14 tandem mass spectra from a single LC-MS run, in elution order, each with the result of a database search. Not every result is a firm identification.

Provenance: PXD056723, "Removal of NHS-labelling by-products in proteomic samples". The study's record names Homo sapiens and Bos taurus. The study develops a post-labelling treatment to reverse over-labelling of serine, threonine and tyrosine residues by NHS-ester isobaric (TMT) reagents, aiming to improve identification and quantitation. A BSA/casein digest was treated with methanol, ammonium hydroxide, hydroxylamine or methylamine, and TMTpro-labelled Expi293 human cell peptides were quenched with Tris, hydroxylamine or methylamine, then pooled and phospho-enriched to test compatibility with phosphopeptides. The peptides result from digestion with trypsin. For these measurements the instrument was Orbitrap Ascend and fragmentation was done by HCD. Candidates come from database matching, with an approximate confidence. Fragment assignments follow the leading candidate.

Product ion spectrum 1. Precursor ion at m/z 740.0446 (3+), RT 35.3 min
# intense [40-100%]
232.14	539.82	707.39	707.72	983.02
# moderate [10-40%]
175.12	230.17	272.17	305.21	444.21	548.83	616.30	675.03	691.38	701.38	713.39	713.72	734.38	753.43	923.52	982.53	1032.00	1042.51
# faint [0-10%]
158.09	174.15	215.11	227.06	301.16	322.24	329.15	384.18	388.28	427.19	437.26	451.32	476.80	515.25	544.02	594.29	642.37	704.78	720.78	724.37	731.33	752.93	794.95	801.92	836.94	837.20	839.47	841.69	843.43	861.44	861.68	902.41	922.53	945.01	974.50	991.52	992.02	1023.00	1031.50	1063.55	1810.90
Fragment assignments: y1 175.12, y2 232.14, y4 444.21, y5 515.25, y6 616.30, y7 731.33, b3^2+ 476.80, b5^2+ 548.83, b9^2+ 801.92, y1-17 158.09, y2-17 215.11, y3-18 329.15, y4-17 427.19, b5-18^2+ 539.82, b9-98^2+ 752.93, b10-18^2+ 843.43, b13-98^2+ 945.01, precursor-98^3+ 707.39, whole tag 305.21, precursor-98^3+ iso1 707.72, b9-98^2+ iso1 753.43
Best match: (+304.21)-K(+304.21)QSGSPT(+79.97)LDTAPN(+0.98)GR 0.70 / something unlisted 0.30

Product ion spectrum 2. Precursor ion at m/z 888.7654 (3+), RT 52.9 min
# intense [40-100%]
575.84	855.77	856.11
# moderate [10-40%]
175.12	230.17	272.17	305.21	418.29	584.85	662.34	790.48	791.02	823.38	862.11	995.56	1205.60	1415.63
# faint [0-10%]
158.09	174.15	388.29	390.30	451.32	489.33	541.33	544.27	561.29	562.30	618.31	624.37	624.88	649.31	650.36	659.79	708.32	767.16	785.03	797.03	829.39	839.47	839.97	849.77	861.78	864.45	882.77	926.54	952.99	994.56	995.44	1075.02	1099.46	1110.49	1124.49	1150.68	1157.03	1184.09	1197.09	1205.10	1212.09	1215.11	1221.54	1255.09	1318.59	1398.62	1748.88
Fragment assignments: y1 175.12, y5 561.29, y6 662.34, y9 995.44, y10 1124.49, y11 1221.54, y12 1318.59, y12^2+ 659.79, y13 1415.63, y13^2+ 708.32, b1 418.29, b2 489.33, b4^2+ 541.33, y1-17 158.09, y5-17 544.27, y13-17 1398.62, b5-98 1150.68, b5-98^2+ 575.84, b6-98^2+ 624.37, a1 390.30, precursor-98^3+ 855.77, precursor-17^3+ 882.77, whole tag 305.21, b6-98^2+ iso1 624.88, precursor-98^3+ iso1 856.11
Best match: (+304.21)-IAC(+57.02)K(+304.21)S(+79.97)PPPESMDTPTSTR picked at isotope +1 0.99

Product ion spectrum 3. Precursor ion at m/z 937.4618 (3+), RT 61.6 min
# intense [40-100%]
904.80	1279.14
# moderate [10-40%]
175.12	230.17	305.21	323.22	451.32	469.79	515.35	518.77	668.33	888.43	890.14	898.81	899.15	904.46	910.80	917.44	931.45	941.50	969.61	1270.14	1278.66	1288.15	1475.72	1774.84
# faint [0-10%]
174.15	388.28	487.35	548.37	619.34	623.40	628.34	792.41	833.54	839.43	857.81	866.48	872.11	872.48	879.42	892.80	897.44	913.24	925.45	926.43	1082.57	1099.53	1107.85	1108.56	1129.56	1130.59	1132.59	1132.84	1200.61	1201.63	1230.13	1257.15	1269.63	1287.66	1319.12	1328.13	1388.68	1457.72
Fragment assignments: y1 175.12, y8 941.50, y10 1129.56, y11 1200.61, y13 1388.68, y14 1475.72, y17 1774.84, b2 515.35, b6^2+ 518.77, b9^2+ 668.33, y14-18 1457.72, y21-98^2+ 1099.53, b6-98^2+ 469.79, b9-98^2+ 619.34, b13-98^2+ 792.41, b15-18^2+ 926.43, b22-98^2+ 1269.63, a2 487.35, precursor-98^3+ 904.80, precursor-18^3+ 931.45, whole tag 305.21
Best match: (+304.21)-PIPTRS(+79.97)PSDSSTASTPVAEQIER 0.85 / something unlisted 0.15

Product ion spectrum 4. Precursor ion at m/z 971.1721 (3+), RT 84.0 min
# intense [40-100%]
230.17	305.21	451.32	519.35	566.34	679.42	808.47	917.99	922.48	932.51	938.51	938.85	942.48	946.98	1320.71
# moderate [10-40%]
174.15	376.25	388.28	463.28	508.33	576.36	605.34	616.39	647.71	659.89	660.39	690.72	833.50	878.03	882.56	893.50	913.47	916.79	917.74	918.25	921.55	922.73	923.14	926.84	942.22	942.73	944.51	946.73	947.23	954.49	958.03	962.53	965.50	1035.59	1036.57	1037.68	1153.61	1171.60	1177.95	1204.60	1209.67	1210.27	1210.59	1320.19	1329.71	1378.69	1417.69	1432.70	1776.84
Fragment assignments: y1 451.32, y2 508.33, y4 1037.68, y4^2+ 519.35, b1 376.25, b2 463.28, b3 576.36, b6 913.47, b7-98 944.51, whole tag 305.21
Best match: (+304.21)-ASLGS(+79.97)LEGEAEAEASSPK(+304.21)GK(+304.21) picked at isotope +1 0.45 / (+304.21)-ASLGSLEGEAEAEASS(+79.97)PK(+304.21)GK(+304.21) picked at isotope +1 0.35 / (+304.21)-ASLGSLEGEAEAEAS(+79.97)SPK(+304.21)GK(+304.21) picked at isotope +1 0.05 / something unlisted 0.15
The fragments leave the site open.

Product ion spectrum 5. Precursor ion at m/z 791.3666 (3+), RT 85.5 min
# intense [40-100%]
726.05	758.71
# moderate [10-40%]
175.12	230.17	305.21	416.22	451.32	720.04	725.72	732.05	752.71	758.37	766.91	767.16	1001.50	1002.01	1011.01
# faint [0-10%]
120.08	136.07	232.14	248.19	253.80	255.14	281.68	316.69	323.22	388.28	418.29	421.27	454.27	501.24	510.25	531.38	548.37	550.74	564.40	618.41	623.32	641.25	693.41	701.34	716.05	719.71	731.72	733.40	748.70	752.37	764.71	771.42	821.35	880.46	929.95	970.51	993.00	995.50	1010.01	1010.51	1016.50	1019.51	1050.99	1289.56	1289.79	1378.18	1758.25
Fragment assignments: y1 175.12, y2 232.14, y4 416.22, b1 418.29, b2 531.38, b3 618.41, y9-98^2+ 501.24, y13-98^2+ 701.34, precursor-98^3+ 758.37, whole tag 305.21, precursor-98^3+ iso1 758.71
Best match: (+304.21)-LLSSS(+79.97)LTADC(+57.02)SLRS(+79.97)PSGR picked at isotope +1 0.35 / (+304.21)-LLSS(+79.97)SLTADC(+57.02)SLRS(+79.97)PSGR picked at isotope +1 0.30 / something unlisted 0.35
The fragments leave the site open.

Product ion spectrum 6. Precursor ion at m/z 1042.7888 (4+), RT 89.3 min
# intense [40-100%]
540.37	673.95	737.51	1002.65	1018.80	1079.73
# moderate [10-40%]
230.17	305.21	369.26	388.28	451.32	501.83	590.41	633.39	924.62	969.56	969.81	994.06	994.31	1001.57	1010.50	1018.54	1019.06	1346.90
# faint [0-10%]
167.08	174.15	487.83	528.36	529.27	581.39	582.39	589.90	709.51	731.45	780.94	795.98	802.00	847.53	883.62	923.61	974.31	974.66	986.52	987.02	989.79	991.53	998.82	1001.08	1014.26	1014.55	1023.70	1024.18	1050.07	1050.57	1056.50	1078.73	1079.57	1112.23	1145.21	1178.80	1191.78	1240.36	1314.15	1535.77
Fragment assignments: y1 451.32, y2 883.62, y4 1079.73, y4^2+ 540.37, y5 1178.80, y5^2+ 589.90, y7 1346.90, y7^2+ 673.95, y13^2+ 1050.07, b1 737.51, b1^2+ 369.26, b4 1002.65, b4^2+ 501.83, y5-17^2+ 581.39, y13-98^2+ 1001.08, b7-98^2+ 633.39, b9-98^2+ 731.45, b13-98^2+ 986.52, a1 709.51, a4 974.66, whole tag 305.21, b13-98^2+ iso1 987.02, y13^2+ iso1 1050.57
Best match: (+304.21)-K(+304.21)PPAPPS(+79.97)PVQSQS(+79.97)PSTNWS(+79.97)PAVPVK(+304.21)K(+304.21) 0.55 / (+304.21)-K(+304.21)PPAPPS(+79.97)PVQSQS(+79.97)PS(+79.97)TNWSPAVPVK(+304.21)K(+304.21) 0.10 / (+304.21)-K(+304.21)PPAPPS(+79.97)PVQS(+79.97)QSPSTNWS(+79.97)PAVPVK(+304.21)K(+304.21) 0.10 / (+304.21)-K(+304.21)PPAPPS(+79.97)PVQSQS(+79.97)PST(+79.97)NWSPAVPVK(+304.21)K(+304.21) 0.05 / something unlisted 0.20
The fragments leave the site open.

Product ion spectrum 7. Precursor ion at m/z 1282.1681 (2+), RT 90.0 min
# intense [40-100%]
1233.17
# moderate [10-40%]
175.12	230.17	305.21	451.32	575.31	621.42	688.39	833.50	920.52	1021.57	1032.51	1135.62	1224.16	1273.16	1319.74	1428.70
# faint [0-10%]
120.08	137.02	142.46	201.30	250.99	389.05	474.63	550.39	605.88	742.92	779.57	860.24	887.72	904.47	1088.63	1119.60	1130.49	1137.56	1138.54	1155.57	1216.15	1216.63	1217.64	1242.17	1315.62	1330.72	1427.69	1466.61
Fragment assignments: y1 451.32, y2 550.39, y3 621.42, y5 833.50, y6 920.52, y7 1021.57, y8 1135.62, y10 1319.74, b7 1130.49, b10 1427.69, b3-98 575.31, b4-98 688.39, b6-98 904.47, b7-98 1032.51, b9-98 1216.63, precursor-17^2+ 1273.16, whole tag 305.21, b9-98 iso1 1217.64, b10 iso1 1428.70
Best match: (+304.21)-SNS(+79.97)LSEQLAINTSPDAVK(+304.21) picked at isotope +1 0.65 / (+304.21)-S(+79.97)NSLSEQLAINTSPDAVK(+304.21) picked at isotope +1 0.25 / (+304.21)-SNSLS(+79.97)EQLAINTSPDAVK(+304.21) picked at isotope +1 0.05
The fragments leave the site open.

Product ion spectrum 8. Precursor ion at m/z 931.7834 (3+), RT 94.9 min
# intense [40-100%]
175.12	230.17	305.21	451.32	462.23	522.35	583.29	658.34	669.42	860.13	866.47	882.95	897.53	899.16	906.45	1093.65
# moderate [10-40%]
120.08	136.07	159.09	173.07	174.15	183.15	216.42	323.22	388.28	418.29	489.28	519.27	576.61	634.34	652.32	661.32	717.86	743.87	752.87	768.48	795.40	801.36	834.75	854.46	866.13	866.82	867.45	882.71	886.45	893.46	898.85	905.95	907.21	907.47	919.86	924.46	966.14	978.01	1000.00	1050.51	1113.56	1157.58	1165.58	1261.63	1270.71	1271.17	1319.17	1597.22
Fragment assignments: y1 451.32, y2 522.35, y3 669.42, y4 768.48, y5 897.53, y7 1093.65, b3 658.34, b4 795.40, b5^2+ 462.23, b7 1165.58, b7^2+ 583.29, y13-98^2+ 886.45, b9-98^2+ 661.32, b10-98^2+ 717.86, b11-98^2+ 801.36, imm F 120.08, whole tag 305.21
Best match: (+304.21)-THDHQLESS(+79.97)LS(+79.97)PVEVFAK(+304.21) picked at isotope +1 0.75 / (+304.21)-THDHQLES(+79.97)SLS(+79.97)PVEVFAK(+304.21) picked at isotope +1 0.20
The fragments leave the site open.

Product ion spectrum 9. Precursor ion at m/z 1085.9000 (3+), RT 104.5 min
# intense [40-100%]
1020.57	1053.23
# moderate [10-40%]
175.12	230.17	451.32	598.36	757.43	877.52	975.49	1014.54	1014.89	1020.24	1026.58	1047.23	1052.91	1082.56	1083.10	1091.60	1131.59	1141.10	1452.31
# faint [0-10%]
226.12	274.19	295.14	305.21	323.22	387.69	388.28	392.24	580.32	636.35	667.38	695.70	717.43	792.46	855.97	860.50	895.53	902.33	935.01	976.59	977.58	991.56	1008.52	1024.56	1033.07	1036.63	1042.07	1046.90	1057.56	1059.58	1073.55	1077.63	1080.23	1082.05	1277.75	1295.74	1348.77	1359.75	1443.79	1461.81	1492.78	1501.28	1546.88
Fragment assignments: y1 175.12, y2 274.19, y5 598.36, y8 975.49, b1 392.24, b3 580.32, b9^2+ 757.43, y6-98 667.38, y8-98 877.52, y10-98 1077.63, y12-98 1277.75, y13-98 1348.77, b11-98^2+ 855.97, b13-98^2+ 935.01, b14-98^2+ 991.56, b15-98^2+ 1042.07, b15-18^2+ 1082.05, b16-98^2+ 1091.60, b16-18^2+ 1131.59, precursor-98^3+ 1052.91, whole tag 305.21, precursor-98^3+ iso1 1053.23
Best match: (+304.21)-STSVLSK(+304.21)SDS(+79.97)QASLTVPLS(+79.97)PQVVR picked at isotope +1 0.85 / (+304.21)-STSVLS(+79.97)K(+304.21)SDSQASLTVPLS(+79.97)PQVVR picked at isotope +1 0.05
The fragments leave the site open.

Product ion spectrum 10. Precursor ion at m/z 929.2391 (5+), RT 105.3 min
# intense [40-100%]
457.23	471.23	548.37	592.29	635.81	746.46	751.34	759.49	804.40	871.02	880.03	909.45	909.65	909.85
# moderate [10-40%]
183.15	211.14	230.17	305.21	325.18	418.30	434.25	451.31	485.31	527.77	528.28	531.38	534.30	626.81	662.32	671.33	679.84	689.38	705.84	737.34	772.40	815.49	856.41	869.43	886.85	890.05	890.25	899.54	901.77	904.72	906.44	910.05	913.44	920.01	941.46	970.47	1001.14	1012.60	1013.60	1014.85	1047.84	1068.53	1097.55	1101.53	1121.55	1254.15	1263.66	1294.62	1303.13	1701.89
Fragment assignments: y1 451.31, y2 548.37, y6^2+ 534.30, b1 434.25, b4 689.38, b5 804.40, b6 941.46, b6^2+ 471.23, b7^2+ 527.77, b8^2+ 592.29, b9^2+ 635.81, b10^2+ 671.33, b11^2+ 751.34, b13^2+ 856.41, b14^2+ 913.44, y6-98^2+ 485.31, y10-98^2+ 772.40, y20-98^2+ 1303.13, b9-18^2+ 626.81, b10-18^2+ 662.32, precursor-98^5+ 909.45, int. PL-28 183.15, int. PL 211.14, int. PLN 325.18, whole tag 305.21, b7^2+ iso1 528.28, precursor-98^5+ iso1 909.65, precursor-98^5+ iso2 909.85, precursor-98^5+ iso3 910.05
Best match: (+304.21)-EGPTDHLESAC(+57.02)PLNLPLQNNHTAADMYLS(+79.97)PVRS(+79.97)PK(+304.21) picked at isotope +1 0.70 / (+304.21)-EGPTDHLESAC(+57.02)PLNLPLQNNHTAADMY(+79.97)LSPVRS(+79.97)PK(+304.21) picked at isotope +1 0.15 / something unlisted 0.15
The fragments leave the site open.

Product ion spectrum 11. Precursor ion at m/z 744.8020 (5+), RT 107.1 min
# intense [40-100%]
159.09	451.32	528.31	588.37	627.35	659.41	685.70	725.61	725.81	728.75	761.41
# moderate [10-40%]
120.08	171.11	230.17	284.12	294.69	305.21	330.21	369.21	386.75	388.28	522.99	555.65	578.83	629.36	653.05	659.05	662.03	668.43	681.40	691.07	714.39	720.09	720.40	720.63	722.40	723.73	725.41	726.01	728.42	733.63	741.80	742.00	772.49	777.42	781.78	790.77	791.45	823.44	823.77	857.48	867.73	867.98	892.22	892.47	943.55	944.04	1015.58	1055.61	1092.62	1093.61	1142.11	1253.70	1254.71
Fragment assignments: y1 451.32, y2 588.37, y2^2+ 294.69, y3 659.41, y3^2+ 330.21, y4 772.49, y4^2+ 386.75, imm F 120.08, imm W 159.09, whole tag 305.21
Best match: (+304.21)-AATAAADFTAK(+304.21)VWDAVSGDELM(+15.99)TLAHK(+304.21) picked at isotope +1 0.50 / something unlisted 0.50

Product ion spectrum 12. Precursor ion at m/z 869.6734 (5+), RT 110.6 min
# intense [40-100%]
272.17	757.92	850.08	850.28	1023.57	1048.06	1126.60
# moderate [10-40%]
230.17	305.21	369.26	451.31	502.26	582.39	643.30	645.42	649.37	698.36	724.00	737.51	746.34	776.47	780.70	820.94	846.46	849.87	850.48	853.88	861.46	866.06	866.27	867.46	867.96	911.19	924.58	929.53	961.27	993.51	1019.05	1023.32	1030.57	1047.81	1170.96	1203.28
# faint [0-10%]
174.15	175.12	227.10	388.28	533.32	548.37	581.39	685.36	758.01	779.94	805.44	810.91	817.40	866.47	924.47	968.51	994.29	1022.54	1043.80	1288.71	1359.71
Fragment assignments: y1 175.12, y2 272.17, y4 502.26, y7 817.40, y10 1126.60, y11^2+ 779.94, y13^2+ 929.53, y15^2+ 1030.57, y19^3+ 911.19, b1 737.51, b1^2+ 369.26, b10-98^2+ 757.92, precursor-98^5+ 849.87, precursor-17^5+ 866.06, whole tag 305.21, precursor-98^5+ iso1 850.08, precursor-98^5+ iso2 850.28, precursor-98^5+ iso3 850.48, precursor-17^5+ iso1 866.27, precursor-17^5+ iso2 866.47
Best match: (+304.21)-K(+304.21)PGPSGPSES(+79.97)PK(+304.21)AASDIWK(+304.21)PVLSIDTEPR picked at isotope +1 0.40 / (+304.21)-K(+304.21)PGPS(+79.97)GPSESPK(+304.21)AASDIWK(+304.21)PVLSIDTEPR picked at isotope +1 0.40 / (+304.21)-K(+304.21)PGPSGPS(+79.97)ESPK(+304.21)AASDIWK(+304.21)PVLSIDTEPR picked at isotope +1 0.10
The fragments leave the site open.

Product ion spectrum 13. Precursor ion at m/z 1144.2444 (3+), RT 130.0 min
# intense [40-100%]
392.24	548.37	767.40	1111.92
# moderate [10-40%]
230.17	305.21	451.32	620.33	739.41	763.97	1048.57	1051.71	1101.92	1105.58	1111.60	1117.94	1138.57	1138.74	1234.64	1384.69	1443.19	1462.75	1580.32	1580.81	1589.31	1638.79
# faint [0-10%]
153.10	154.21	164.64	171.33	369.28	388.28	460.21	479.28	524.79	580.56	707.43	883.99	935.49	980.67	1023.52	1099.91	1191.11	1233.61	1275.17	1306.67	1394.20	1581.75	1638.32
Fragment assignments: y1 451.32, y2 548.37, y3 980.67, y4 1051.71, y5 1138.74, y7^2+ 707.43, y8^2+ 763.97, b1 392.24, b3 620.33, b4 767.40, b6 935.49, b7 1048.57, b8 1105.58, b9 1234.64, a4 739.41, precursor-98^3+ 1111.60, precursor-17^3+ 1138.57, whole tag 305.21
Best match: (+304.21)-SPMFPALGEAS(+79.97)SDDDLFQSAK(+304.21)PK(+304.21) 0.55 / (+304.21)-SPMFPALGEASS(+79.97)DDDLFQSAK(+304.21)PK(+304.21) 0.45
The fragments leave the site open.

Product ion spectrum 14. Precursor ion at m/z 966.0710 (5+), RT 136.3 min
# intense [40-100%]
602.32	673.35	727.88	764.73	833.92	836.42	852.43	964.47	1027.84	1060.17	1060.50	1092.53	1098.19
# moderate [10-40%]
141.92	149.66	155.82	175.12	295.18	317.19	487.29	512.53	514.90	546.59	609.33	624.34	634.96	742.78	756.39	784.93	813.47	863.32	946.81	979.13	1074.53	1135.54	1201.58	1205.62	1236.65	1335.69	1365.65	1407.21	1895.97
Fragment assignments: y1 175.12, y3 317.19, y5 487.29, y6 602.32, y7 673.35, y8 836.42, y9 964.47, y10 1092.53, y11 1205.62, b8^2+ 727.88, b10^2+ 833.92, b20^2+ 1335.69, b24^3+ 1060.17, b26^3+ 1135.54, y10-18 1074.53, b5-98 756.39, b10-98^2+ 784.93, int. PEGLAR 624.34, int. PK(+304.21)APD 813.47, b24^3+ iso1 1060.50
Best match: (+304.21)-HSASS(+79.97)PK(+304.21)APDPEGLARPVSPDS(+79.97)PEIISELQQYADVAAAR picked at isotope +1 0.20 / (+304.21)-HS(+79.97)ASSPK(+304.21)APDPEGLARPVSPDS(+79.97)PEIISELQQYADVAAAR picked at isotope +1 0.15 / (+304.21)-HSASS(+79.97)PK(+304.21)APDPEGLARPVS(+79.97)PDSPEIISELQQYADVAAAR picked at isotope +1 0.10 / (+304.21)-HSAS(+79.97)SPK(+304.21)APDPEGLARPVSPDS(+79.97)PEIISELQQYADVAAAR picked at isotope +1 0.10 / something unlisted 0.45
The fragments leave the site open.